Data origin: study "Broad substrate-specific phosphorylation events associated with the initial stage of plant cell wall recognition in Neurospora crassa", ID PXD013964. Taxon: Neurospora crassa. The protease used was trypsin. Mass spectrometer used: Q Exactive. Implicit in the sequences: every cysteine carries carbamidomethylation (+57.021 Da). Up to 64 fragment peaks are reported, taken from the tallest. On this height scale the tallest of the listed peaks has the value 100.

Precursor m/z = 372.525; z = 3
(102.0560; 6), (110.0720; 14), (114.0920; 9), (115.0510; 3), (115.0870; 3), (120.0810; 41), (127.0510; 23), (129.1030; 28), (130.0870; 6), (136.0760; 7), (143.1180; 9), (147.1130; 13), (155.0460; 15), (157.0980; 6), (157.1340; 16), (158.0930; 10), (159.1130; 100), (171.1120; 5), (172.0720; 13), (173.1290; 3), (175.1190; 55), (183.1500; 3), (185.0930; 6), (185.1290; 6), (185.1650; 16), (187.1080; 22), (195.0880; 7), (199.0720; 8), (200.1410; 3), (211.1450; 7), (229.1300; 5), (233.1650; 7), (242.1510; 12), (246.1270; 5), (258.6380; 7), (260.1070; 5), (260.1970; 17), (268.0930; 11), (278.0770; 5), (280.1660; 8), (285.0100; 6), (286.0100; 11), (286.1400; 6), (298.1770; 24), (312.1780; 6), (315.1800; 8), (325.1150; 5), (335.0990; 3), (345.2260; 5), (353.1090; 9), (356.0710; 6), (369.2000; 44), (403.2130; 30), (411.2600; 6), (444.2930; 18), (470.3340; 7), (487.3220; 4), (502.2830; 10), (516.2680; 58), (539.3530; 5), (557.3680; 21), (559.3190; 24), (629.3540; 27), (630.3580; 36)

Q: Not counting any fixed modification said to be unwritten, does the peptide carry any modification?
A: Nope.

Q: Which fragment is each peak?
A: [(102.0560, "immonium E"), (110.0720, "immonium H"), (120.0810, "immonium F"), (155.0460, "b2-NH3"), (158.0930, "y1-NH3"), (172.0720, "b2"), (175.1190, "y1"), (258.6380, "y4++"), (312.1780, "y2"), (315.1800, "y5++"), (369.2000, "y3"), (516.2680, "y4"), (629.3540, "y5")]

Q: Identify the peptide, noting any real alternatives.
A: GNESVLFGHR
Estimated confidence: high, 99%

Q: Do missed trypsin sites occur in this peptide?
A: None present.

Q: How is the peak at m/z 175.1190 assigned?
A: Identity of m/z 175.1190: y1 - the last residue (R), charge 1+.